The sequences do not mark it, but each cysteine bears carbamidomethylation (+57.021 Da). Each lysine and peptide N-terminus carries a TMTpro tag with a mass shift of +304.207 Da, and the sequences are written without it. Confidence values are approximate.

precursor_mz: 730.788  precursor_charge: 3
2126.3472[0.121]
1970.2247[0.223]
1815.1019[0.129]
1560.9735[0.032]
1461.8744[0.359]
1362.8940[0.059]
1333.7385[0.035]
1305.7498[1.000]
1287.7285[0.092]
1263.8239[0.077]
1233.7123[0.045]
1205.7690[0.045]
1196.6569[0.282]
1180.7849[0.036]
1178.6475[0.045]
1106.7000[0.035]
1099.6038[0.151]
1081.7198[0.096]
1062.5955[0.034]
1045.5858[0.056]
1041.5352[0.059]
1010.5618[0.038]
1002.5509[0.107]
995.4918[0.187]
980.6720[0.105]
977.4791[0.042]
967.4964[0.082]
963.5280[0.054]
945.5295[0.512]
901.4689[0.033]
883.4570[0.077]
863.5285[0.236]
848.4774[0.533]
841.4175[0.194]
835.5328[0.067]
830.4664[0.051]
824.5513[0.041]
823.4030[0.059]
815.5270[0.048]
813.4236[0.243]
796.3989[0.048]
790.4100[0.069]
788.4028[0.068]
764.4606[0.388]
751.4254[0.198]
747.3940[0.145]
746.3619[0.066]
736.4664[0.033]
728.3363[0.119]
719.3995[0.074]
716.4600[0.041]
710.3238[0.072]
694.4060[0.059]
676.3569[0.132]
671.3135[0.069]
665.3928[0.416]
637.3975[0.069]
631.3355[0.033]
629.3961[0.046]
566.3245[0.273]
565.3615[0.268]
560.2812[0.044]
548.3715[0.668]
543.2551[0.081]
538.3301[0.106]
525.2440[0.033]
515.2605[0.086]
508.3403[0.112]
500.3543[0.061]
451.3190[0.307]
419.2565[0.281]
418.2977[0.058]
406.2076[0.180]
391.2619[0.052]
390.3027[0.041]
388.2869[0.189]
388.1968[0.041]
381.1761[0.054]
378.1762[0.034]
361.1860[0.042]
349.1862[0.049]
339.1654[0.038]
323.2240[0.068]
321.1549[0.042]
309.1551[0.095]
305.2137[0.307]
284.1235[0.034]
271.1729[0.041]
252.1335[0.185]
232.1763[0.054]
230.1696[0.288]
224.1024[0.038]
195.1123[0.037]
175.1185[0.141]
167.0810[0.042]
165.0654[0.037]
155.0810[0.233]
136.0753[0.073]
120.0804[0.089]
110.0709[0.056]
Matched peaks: y2+ 548.3715 | b3+ 665.3928 | b4+ 764.4606 | tag ion 305.2137 | y1+ 451.3190 | b1+ 419.2565 | b2+ 566.3245 | b5+ 863.5285 | a2+ 538.3301 | y3+ 980.6720 | y4+ 1081.7198 | imm F 120.0804 | y6-CH4SO+ 1263.8239 | a3+ 637.3975 | a5+ 835.5328 | y7-CH4SO+ 1362.8940 | a1+ 391.2619 | b6+ 1010.5618 | y5+ 1180.7849 | a4+ 736.4664
First choice: NFVVVM[+15.9949]VTKPK
Confidence: high
PTMs: oxidation on M6
Chemical formula: C83[13C]21H175N17[15N]6O24S
Calculated mass: 2189.3428 Da
From protein: UV excision repair protein RAD23 homolog B (Rad23b, P54728)
Precursor neutral mass: 2189.342 Da
Order not fixed by the main ion series: none

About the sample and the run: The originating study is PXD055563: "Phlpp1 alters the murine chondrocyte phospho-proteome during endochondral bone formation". Sampled organism(s): Mus musculus. Sample details: material: chondrocytes; extract: total protein (unenriched); fraction: 01. Protein digestion was performed with trypsin. Mass spectrometer: Orbitrap Fusion Lumos.